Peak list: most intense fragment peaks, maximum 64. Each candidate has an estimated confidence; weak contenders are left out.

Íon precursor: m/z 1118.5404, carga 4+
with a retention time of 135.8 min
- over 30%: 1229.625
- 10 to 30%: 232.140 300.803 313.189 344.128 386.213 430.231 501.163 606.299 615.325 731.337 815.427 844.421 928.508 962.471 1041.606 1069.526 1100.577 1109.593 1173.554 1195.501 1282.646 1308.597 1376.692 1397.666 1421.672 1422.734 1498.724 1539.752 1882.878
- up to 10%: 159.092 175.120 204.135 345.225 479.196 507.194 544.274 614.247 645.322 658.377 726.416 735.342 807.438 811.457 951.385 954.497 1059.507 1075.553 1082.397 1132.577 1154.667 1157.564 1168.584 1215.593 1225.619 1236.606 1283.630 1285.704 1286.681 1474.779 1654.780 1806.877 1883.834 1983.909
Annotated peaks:
mz,ion
175.120,y1
232.140,y2
345.225,y3
807.438,y7
954.497,y8
1059.507,b10
1069.526,y9
1168.584,y10
1173.554,b11
1225.619,y11
1236.606,b22++
1282.646,y12
1283.630,y23++
1397.666,y13
1421.672,b25++
1498.724,y14
Proposed peptide: AKELGATDC[+57.0215]INPQDYTKPIQEVLQEMTDGGVDFSFEVIGR [90%]
Calculated monoisotopic mass: 4470.1359 Da | Mass error: -0.8 ppm | Share of listed intensity explained: 22% | Backbone bonds with an ion: 16 of 39 | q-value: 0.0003 | Order taken from the database: A1-I10, P12-K17, P18-V22, L23-E25, S34-V37

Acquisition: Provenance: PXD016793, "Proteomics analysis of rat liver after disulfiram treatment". Sample origin: Rattus norvegicus. Conditions of this sample: strain: Sprague-Dawley; material: liver; treatment: none (standard diet alone); dose: 0 mg/kg body weight; medium: standard diet; time: 12 weeks. The protein sample was treated with trypsin for digestion. Fragmentation: HCD; instrument: Q Exactive.